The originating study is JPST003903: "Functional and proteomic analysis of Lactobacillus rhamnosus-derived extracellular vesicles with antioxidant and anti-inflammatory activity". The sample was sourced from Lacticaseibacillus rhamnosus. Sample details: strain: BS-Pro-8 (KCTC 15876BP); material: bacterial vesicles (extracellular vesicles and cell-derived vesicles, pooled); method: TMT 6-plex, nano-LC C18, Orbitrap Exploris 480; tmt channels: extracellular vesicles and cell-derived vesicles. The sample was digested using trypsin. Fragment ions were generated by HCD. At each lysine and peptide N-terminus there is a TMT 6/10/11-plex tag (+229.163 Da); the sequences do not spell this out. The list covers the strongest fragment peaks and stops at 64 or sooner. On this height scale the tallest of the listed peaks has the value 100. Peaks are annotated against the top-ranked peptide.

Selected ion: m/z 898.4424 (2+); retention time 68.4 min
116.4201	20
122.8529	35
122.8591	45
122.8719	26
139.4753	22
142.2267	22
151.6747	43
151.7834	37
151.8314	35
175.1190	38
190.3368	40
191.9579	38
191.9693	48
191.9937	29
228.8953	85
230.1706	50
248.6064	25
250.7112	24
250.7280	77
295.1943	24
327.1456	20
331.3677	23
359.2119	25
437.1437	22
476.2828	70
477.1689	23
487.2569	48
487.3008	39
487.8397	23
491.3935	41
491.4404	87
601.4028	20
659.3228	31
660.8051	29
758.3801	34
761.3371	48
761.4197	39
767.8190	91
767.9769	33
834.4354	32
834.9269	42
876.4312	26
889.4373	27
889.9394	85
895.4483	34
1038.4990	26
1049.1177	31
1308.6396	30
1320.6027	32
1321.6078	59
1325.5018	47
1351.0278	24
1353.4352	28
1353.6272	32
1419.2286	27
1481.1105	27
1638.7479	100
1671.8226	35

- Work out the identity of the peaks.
  175.1190  y(1) +R
476.2828  y(4) +TTV
1038.4990  y(8)
1308.6396  y(11) +NGV
359.2119  b(1) +E
659.3228  b(4) +ENG
758.3801  b(5) +V
895.4483  b(6) +H
1320.6027  b(9) +YFD
660.8051  b(9)++
889.4373  parent-H2O++
889.9394  parent-NH3++
230.1706  whole tag

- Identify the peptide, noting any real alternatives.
  EENGVHYFDTTVR
Match confidence: secure, 99%

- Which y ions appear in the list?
  y1, y4, y8 and y11.

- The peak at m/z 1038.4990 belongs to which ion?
  The signal at m/z 1038.4990 is annotated y(8): the last 8 residues (HYFDTTVR), charge 1+.

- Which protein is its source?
  Aminopeptidase (CYJ91_11800, A0AAP8IZU1), residues 164 to 176 (other genes whose proteins hold it: 3).